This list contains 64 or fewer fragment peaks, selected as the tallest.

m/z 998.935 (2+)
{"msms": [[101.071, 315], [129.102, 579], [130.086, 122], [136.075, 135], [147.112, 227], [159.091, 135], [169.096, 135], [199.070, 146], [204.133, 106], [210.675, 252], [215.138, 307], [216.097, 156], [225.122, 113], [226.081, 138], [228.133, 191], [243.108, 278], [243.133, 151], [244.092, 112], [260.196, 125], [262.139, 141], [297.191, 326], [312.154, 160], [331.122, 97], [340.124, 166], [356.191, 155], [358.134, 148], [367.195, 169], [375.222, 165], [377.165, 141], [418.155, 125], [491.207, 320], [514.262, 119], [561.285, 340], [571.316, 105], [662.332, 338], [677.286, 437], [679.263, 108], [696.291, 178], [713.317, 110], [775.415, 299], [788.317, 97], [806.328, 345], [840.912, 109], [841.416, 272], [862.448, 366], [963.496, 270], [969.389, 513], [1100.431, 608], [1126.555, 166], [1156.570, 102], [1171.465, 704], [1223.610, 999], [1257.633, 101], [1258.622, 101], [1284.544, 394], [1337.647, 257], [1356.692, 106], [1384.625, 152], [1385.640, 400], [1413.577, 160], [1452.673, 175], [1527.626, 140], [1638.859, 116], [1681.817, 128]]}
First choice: INQNNELAMYEWNDDK, probability 99%
PTMs: none; Theoretical neutral mass: 1995.8633 Da; Intensity explained: 43%; Backbone bonds with an ion: 13 of 15; Source protein: Chitinase-3-like protein 1 (LOC116288313, A0A6P8H3L0); Stretches of unproven order: I1-N2, N5-E6
Peak assignments:
  101.071 immonium Q
  129.102 y1-H2O
  130.086 y1-NH3
  136.075 immonium Y
  147.112 y1
  159.091 immonium W
  228.133 b2
  262.139 y2
  340.124 int(NNE-H2O)
  356.191 b3
  358.134 int(NNE)
  377.165 y3
  491.207 y4
  677.286 y5
  696.291 b6-NH3
  713.317 b6
  788.317 y6-H2O
  806.328 y6
  969.389 y7
  1100.431 y8
  1171.465 y9
  1284.544 y10
  1527.626 y12

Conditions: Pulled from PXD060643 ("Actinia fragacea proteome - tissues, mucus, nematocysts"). The origin of the sample is Actinia fragacea. Sample conditions: extract: SDT buffer protein extract, trypsin digest. Protease used: trypsin. Recorded with HCD fragmentation (instrument: Q Exactive HF).